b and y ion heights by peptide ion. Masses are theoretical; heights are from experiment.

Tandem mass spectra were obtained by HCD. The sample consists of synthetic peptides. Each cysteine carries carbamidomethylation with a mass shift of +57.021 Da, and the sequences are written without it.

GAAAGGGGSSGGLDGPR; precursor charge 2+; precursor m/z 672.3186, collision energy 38
<pre>
129.066  289 [b2]
175.119  157 [y1]
200.103  605 [b3]
271.140  41 [b4]
272.172  32 [y2]
328.162  19 [b5]
329.193  999 [y3]
444.220  58 [y4]
557.304  26 [y5]
614.326  72 [y6]
671.347  204 [y7]
758.379  224 [y8]
845.411  125 [y9]
902.433  153 [y10]
959.454  187 [y11]
1016.476  243 [y12]
1073.497  534 [y13]
1144.534  113 [y14]
</pre>

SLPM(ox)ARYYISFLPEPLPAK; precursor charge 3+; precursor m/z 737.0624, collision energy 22
<pre>
147.113  50 [y1]
201.123  91 [b2]
315.203  81 [y3]
376.221  294 [y7^2]
432.763  53 [y8^2]
499.742  66 [b8^2]
525.340  60 [y5]
556.284  161 [b9^2]
599.800  77 [b10^2]
672.350  43 [b6]
673.334  155 [b11^2]
729.876  118 [b12^2]
751.435  999 [y7]
864.519  93 [y8]
947.992  40 [b16^2]
998.476  63 [b8]
1005.032  180 [y17^2]
1011.587  44 [y9]
1098.619  66 [y10]
1345.661  58 [b11]
1458.745  39 [b12]
</pre>

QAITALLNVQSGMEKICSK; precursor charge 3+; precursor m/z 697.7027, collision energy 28
<pre>
147.113  79 [y1]
200.103  358 [b2]
234.145  95 [y2]
313.187  250 [b3]
394.175  190 [y3]
414.235  16 [b4]
476.733  23 [y8^2]
485.272  25 [b5]
507.260  80 [y4]
520.249  78 [y9^2]
584.278  140 [y10^2]
598.356  28 [b6]
633.813  155 [y11^2]
635.354  51 [y5]
690.834  557 [y12^2]
711.440  17 [b7]
747.376  888 [y13^2]
764.397  71 [y6]
803.918  901 [y14^2]
839.437  645 [y15^2]
889.961  999 [y16^2]
895.438  58 [y7]
929.482  25 [b17^2]
946.503  527 [y17^2]
952.459  198 [y8]
982.021  113 [y18^2]
1039.491  307 [y9]
1167.550  189 [y10]
1266.618  79 [y11]
1380.661  69 [y12]
</pre>

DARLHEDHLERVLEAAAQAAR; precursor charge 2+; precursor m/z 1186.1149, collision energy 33
<pre>
175.119  135 [y1]
317.193  33 [y3]
343.172  74 [b3]
593.315  32 [b5]
658.363  177 [y7]
722.358  278 [b6]
767.926  153 [y14^2]
825.440  31 [y15^2]
837.385  999 [b7]
900.490  29 [y9]
999.558  82 [y10]
1015.032  43 [y18^2]
1063.541  39 [b19^2]
1093.083  34 [y19^2]
1099.059  297 [b20^2]
1128.601  745 [y20^2]
1155.659  142 [y11]
1216.571  61 [b10]
1534.845  122 [y14]
</pre>

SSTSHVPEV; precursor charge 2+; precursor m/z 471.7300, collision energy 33
<pre>
118.086  655 [y1]
175.071  351 [b2]
247.129  61 [y2]
250.609  16 [b5^2]
300.143  37 [b6^2]
344.182  555 [y3]
348.669  23 [b7^2]
443.250  77 [y4]
500.210  637 [b5]
599.278  999 [b6]
667.341  39 [y6]
696.331  70 [b7]
768.389  81 [y7]
825.374  224 [b8]
855.421  32 [y8]
</pre>

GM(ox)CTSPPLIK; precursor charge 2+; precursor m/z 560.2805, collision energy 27
<pre>
147.113  205 [y1]
205.064  632 [b2]
260.197  115 [y2]
284.197  6 [y5^2]
327.713  8 [y6^2]
365.095  207 [b3]
373.281  31 [y3]
458.252  376 [y8^2]
466.142  48 [b4]
470.334  103 [y4]
531.770  127 [y9^2]
553.174  50 [b5]
567.386  813 [y5]
650.227  8 [b6]
654.419  572 [y6]
747.280  5 [b7]
755.466  460 [y7]
860.364  35 [b8]
915.497  999 [y8]
973.448  60 [b9]
</pre>

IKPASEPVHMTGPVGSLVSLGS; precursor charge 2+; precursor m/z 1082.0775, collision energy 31
<pre>
163.071  163 [y2]
242.186  935 [b2]
276.155  203 [y3]
363.187  280 [y4]
410.276  40 [b4]
462.256  175 [y5]
575.340  84 [y6]
624.824  140 [b12^2]
626.351  292 [b6]
673.350  66 [b13^2]
722.884  266 [b14^2]
751.395  224 [b15^2]
794.911  992 [b16^2]
822.472  147 [b8]
851.453  999 [b17^2]
877.443  98 [y18^2]
900.987  941 [b18^2]
915.515  115 [y10]
944.503  574 [b19^2]
959.531  338 [b9]
961.488  254 [y20^2]
972.536  145 [y11]
1001.046  228 [b20^2]
1025.536  78 [y21^2]
1029.556  180 [b21^2]
1073.584  220 [y12]
1090.571  306 [b10]
1191.619  379 [b11]
1248.641  288 [b12]
1341.683  204 [y14]
1345.693  75 [b13]
1444.762  399 [b14]
1501.783  100 [b15]
1537.804  278 [y16]
1588.815  145 [b16]
1701.899  116 [b17]
1753.879  69 [y18]
1800.968  127 [b18]
1921.969  289 [y20]
</pre>

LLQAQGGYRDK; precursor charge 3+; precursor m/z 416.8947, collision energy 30
<pre>
147.113  374 [y1]
227.175  275 [b2]
348.177  114 [y6^2]
412.206  154 [y7^2]
447.725  574 [y8^2]
511.754  441 [y9^2]
568.296  490 [y10^2]
581.304  100 [y4]
638.326  258 [y5]
695.347  999 [y6]
823.406  520 [y7]
894.443  609 [y8]
</pre>

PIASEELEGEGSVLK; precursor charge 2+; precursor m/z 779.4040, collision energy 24
<pre>
147.113  191 [y1]
211.144  797 [b2]
260.197  185 [y2]
282.181  561 [b3]
369.213  208 [b4]
446.297  63 [y4]
498.256  233 [b5]
503.319  212 [y5]
627.298  294 [b6]
632.361  51 [y6]
689.383  508 [y7]
740.383  168 [b7]
818.425  460 [y8]
869.425  216 [b8]
931.509  303 [y9]
1055.489  111 [b10]
1060.552  372 [y10]
1112.511  44 [b11]
1189.595  180 [y11]
1276.627  490 [y12]
1347.664  999 [y13]
1460.748  52 [y14]
</pre>